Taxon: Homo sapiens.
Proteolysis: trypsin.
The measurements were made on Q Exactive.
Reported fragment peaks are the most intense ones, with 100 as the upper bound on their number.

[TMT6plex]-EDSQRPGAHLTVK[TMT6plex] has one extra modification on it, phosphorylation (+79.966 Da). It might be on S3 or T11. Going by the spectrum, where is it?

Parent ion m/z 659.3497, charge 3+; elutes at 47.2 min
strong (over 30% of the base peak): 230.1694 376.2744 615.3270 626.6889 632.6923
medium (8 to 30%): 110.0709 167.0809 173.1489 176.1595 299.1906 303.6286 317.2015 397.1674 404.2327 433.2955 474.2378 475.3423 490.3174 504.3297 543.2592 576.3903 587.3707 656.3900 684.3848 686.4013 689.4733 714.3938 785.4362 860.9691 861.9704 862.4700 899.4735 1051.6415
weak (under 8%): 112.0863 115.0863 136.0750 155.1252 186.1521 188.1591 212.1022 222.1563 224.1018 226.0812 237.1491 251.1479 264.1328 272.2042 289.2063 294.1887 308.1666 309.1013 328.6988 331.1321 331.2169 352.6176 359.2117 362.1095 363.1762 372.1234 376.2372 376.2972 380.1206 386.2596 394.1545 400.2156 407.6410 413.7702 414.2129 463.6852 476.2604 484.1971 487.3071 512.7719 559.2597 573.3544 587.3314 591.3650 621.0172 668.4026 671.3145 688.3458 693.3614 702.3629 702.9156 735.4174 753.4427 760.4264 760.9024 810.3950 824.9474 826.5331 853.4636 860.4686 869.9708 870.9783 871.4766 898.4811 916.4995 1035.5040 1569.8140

The peptide is [TMT6plex]-EDS[Phospho]QRPGAHLTVK[TMT6plex], with the modification on S3. ion(s): y3 at 576.3903, y4 at 689.4733 and y8 at 1051.6415 | fits: S3 | does not fit: T11.

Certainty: 0.99
Fragment matches: [(376.2744, "y1 +K[TMT6plex]"), (475.3423, "y2 +V"), (576.3903, "y3 +T"), (689.4733, "y4 +L"), (826.5331, "y5 +H"), (413.7702, "y5++"), (1051.6415, "y8 +PGA"), (668.4026, "y10++ +QR"), (359.2117, "b1 +[TMT6plex]-E"), (474.2378, "b2 +D"), (702.9156, "y11-H3PO4++"), (760.4264, "y12-H3PO4++"), (543.2592, "b3-H3PO4"), (671.3145, "b4-H3PO4"), (414.2129, "b5-H3PO4++"), (702.3629, "b11-H3PO4++"), (331.2169, "a1"), (626.6889, "p-H3PO4+++"), (363.1762, "internal PGAH"), (476.2604, "internal PGAHL"), (110.0709, "immonium H"), (112.0863, "immonium R-NH3"), (230.1694, "intact tag")]